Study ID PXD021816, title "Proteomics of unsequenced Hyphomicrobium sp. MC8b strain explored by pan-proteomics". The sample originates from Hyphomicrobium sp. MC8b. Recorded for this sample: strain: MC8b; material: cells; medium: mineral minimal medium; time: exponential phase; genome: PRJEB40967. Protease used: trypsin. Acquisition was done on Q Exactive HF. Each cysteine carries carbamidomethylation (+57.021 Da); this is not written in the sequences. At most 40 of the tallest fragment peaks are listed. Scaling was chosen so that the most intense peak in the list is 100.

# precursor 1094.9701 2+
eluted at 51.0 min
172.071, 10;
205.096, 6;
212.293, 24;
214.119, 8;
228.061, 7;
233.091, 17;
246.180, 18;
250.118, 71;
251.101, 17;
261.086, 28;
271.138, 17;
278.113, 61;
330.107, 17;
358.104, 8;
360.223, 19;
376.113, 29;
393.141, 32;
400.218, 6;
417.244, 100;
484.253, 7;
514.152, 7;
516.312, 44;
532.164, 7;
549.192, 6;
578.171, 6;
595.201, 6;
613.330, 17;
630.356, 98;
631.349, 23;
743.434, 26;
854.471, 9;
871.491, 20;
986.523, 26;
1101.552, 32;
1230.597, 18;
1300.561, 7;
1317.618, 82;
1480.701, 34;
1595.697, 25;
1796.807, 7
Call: NYDSN[Deamidated]NYSEDDQINVGNVK (prob. 90%)
Formula: C90H133N25O39
Backbone bonds with an ion: 15 of 18
Measured neutral mass: 2187.926 Da
Residues whose order the peaks leave open: N1-Y2, S4-N5, V18-K19
Marked peaks: internal GN = 172.071 | internal NV = 214.119 | internal YS-18 = 233.091 | y2 = 246.180 | a2 = 250.118 | internal YS = 251.101 | b2-17 = 261.086 | internal NVG = 271.138 | b2 = 278.113 | y3 = 360.223 | b3-17 = 376.113 | b3 = 393.141 | y4-17 = 400.218 | y4 = 417.244 | y5 = 516.312 | b5-17 = 578.171 | b5 = 595.201 | y6-17 = 613.330 | y6 = 630.356 | y7 = 743.434 | y8-17 = 854.471 | y8 = 871.491 | y9 = 986.523 | y10 = 1101.552 | y11 = 1230.597 | y12 = 1317.618 | y13 = 1480.701 | y16 = 1796.807